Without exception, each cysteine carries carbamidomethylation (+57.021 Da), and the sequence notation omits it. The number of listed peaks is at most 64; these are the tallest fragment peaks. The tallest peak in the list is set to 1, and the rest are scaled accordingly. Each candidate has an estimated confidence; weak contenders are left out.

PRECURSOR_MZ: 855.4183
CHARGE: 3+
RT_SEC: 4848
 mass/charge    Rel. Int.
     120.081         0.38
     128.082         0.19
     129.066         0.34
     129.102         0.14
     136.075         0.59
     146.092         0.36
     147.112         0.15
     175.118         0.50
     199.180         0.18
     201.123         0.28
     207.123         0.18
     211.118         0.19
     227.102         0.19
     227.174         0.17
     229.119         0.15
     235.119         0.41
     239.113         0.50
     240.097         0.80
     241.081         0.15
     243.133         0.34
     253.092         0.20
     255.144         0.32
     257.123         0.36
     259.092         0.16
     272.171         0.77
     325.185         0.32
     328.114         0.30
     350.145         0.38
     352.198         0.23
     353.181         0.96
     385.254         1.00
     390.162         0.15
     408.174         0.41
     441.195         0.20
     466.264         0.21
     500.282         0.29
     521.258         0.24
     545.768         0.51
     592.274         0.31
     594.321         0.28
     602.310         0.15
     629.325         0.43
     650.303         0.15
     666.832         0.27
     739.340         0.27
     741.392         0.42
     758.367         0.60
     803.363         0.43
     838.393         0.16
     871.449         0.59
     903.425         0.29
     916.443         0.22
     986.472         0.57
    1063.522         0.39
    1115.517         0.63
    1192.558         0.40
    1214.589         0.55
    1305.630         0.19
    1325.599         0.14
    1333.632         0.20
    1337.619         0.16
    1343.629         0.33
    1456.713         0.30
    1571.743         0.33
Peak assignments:
120.081,imm F
175.118,y1
199.180,internal-LL-CO
201.123,internal-DL-CO
207.123,internal-PH-CO
227.174,internal-LL
229.119,internal-DL
235.119,internal-PH
239.113,b2-H2O
240.097,b2-NH3
241.081,internal-EE-H2O
243.133,internal-LE
253.092,internal-HD
255.144,y2-NH3
257.123,b2
259.092,internal-EE
272.171,y2
350.145,internal-PHD
352.198,b3-H2O
353.181,b3-NH3
385.254,y3
466.264,b4-NH3
500.282,y4
545.768,b9-H2O(2+)
592.274,internal-PHDLE
594.321,b5-H2O
602.310,b10-H2O(2+)
629.325,y5
666.832,b11-H2O(2+)
741.392,b6-H2O
758.367,y6
838.393,b14-H2O(2+)
871.449,y7
903.425,y15(2+)
986.472,y8
1115.517,y9
1214.589,y10
1333.632,b11-NH3
1343.629,y11
1456.713,y12
1571.743,y13
Assignment: QQLLEFPHDLEVEDLEEDIPR - 99%
Mods: none
Formula: C113H174N28O40
Calculated mass: 2563.2442 Da
Matched intensity: 72%
Cleavages seen: 15 of 20
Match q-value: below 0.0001
Source protein: Zinc finger protein neuro-d4 (Dpf1, Q9QX66)
Taxon: Mus musculus
Neutral mass: 2563.233 Da
Stretches of unproven order: L3-F6, P7-H8

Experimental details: This sample is of Mus musculus origin. Cleaved with trypsin. Precursors were fragmented using HCD; instrument: Q Exactive HF.